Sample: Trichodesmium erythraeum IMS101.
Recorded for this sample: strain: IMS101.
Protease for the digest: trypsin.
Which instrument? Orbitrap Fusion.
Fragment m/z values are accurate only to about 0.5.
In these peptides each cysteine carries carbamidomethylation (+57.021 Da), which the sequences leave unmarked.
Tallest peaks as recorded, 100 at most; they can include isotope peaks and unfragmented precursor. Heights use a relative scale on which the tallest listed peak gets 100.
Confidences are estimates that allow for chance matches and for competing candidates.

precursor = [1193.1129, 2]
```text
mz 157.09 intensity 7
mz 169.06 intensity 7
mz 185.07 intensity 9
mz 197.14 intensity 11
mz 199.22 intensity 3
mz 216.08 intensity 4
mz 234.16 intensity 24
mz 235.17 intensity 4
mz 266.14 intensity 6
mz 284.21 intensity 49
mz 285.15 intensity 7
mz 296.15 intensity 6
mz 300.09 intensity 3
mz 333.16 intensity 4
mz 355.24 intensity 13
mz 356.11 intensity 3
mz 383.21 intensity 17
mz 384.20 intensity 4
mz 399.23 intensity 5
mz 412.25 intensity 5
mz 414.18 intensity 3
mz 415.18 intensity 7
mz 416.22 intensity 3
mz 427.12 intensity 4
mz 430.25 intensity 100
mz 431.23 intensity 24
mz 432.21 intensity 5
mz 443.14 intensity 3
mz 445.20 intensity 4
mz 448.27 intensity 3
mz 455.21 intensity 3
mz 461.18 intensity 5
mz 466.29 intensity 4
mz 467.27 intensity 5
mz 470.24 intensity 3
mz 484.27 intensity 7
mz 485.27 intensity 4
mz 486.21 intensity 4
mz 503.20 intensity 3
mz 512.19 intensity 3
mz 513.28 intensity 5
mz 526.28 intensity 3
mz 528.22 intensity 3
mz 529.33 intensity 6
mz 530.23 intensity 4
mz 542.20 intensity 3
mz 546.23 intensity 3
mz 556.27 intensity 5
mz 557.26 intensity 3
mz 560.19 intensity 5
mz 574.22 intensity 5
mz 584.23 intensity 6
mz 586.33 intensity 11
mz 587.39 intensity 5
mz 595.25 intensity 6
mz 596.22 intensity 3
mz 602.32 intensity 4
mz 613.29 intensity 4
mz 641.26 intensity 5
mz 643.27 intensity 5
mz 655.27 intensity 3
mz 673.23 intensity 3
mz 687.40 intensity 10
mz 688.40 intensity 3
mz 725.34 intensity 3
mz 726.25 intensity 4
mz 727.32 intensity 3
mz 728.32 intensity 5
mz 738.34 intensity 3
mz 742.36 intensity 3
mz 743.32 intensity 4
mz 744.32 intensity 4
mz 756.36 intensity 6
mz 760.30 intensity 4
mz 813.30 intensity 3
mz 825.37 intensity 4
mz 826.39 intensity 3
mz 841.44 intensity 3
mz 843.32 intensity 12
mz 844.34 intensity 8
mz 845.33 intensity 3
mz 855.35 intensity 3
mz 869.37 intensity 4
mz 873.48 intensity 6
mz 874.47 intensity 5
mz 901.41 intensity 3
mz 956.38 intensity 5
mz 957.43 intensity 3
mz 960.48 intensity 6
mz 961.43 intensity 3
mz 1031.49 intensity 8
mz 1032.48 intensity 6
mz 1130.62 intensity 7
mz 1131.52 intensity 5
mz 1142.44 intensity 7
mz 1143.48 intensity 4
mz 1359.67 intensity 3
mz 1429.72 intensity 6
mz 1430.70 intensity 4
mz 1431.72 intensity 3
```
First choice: SPVVTEDDIADIVASWTGVPVSK (99%)
Mods: none | Monoisotopic mass: 2384.2111 Da | Error: +0.1 ppm | Bonds covered: 19 of 22 | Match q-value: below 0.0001 | Source protein: ATPase AAA-2 (Tery_3380, Q10Z43) | Protein positions: 468-490 | Protein's organism: Trichodesmium erythraeum | Neutral mass: 2384.211 Da
Peak annotations:
157.09	a2
185.07	b2
216.08	y2-H2O
234.16	y2
266.14	b3-H2O
284.21	b3
333.16	y3
355.24	a4
383.21	b4
384.20	b4 isotope
412.25	y4-H2O
430.25	y4
431.23	y4 isotope
466.29	b5-H2O
484.27	b5
529.33	y5
586.33	y6
587.39	y6 isotope
595.25	b6-H2O
596.22	b6-H2O isotope
613.29	b6
687.40	y7
688.40	y7 isotope
728.32	b7
825.37	b8-H2O
843.32	b8
844.34	b8 isotope
873.48	y8
956.38	b9
957.43	b9 isotope
960.48	y9
961.43	y9 isotope
1031.49	y10
1032.48	y10 isotope
1130.62	y11
1131.52	y11 isotope
1142.44	b11
1143.48	b11 isotope
1429.72	y14
1430.70	y14 isotope